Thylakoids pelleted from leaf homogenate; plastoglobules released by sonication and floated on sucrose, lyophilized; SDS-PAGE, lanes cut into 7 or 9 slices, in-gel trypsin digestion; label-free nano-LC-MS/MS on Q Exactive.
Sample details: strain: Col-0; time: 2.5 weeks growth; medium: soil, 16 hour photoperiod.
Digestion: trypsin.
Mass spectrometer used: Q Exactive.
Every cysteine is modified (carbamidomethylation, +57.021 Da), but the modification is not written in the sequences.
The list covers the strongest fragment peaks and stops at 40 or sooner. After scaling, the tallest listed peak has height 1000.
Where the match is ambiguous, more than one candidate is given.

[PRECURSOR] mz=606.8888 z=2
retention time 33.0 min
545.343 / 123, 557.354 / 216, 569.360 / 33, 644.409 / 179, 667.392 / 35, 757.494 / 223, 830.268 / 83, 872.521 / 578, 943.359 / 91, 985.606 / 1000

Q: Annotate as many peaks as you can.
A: 545.343 y5, 557.354 y10++, 644.409 y6, 757.494 y7, 872.521 y8, 985.606 y9

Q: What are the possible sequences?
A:
#1 VKIDLVTGIVR [high]

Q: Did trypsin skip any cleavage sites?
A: Uncut after K2; total 1.